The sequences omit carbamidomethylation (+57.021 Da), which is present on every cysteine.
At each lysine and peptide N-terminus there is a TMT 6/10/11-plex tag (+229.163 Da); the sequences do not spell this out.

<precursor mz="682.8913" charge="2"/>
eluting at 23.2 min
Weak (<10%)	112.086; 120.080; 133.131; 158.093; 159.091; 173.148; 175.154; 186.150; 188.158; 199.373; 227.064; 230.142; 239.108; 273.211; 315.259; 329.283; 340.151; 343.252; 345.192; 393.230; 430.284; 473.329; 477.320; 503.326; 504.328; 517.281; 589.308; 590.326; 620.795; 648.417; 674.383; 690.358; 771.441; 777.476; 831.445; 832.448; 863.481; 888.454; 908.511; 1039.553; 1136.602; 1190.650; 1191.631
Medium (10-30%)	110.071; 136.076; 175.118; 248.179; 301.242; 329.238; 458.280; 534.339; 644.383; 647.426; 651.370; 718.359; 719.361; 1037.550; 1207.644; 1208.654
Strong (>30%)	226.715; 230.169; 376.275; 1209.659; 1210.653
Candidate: VEMELGTK, near certain, 99%
Modifications: only the fixed ones; Theoretical neutral mass: 1363.7787 Da; Precursor error: -7.8 ppm; Matched intensity: 37%; Bond coverage: 7 of 7; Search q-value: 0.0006; Stretches of unproven order: none
Explained peaks:
intact tag	230.169
y1	376.275
b1	329.238
b2	458.280
b4	718.359
y3	534.339
a1	301.242
y4	647.426
precursor-NH3^2	674.383
b5+i	832.448
b5	831.445
b3	589.308
b6	888.454
a2	430.284
a4	690.358
y2	477.320

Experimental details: Derived from Arabidopsis thaliana. Recorded for this sample: material: whole seedlings. Protein digestion was performed with trypsin. For these measurements the instrument was Q Exactive and fragmentation was done by HCD.